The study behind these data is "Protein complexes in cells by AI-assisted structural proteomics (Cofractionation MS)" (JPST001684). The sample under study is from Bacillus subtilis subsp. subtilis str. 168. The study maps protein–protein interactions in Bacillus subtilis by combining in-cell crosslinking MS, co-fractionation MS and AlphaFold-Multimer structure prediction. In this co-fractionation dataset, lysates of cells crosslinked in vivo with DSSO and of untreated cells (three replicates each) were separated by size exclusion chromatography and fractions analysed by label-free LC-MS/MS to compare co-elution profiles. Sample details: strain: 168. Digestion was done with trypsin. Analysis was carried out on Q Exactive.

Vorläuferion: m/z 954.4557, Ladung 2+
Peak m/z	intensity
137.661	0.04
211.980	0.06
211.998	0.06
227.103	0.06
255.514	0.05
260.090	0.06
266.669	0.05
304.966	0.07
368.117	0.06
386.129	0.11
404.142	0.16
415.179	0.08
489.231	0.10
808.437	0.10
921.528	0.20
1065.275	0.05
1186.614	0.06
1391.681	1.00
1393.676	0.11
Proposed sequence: DSGSGIPEEDLPFIFER 90%
Molecular formula: C85H126N20O30
Calculated monoisotopic mass: 1906.8949 Da
Intensity explained: 68%
Backbone bonds with an ion: 5 of 16
Protein: Sensor histidine kinase ResE (resE, P35164)
Residues: 520-536
Observed mass: 1906.897 Da
Order taken from the database: D1-G3, S4-G5, P7-D10, P12-R17
Matched peaks: 808.437 = y6, 921.528 = y7, 1391.681 = y11, 260.090 = b3, 404.142 = b5, 386.129 = b5-18, 227.103 = int. PE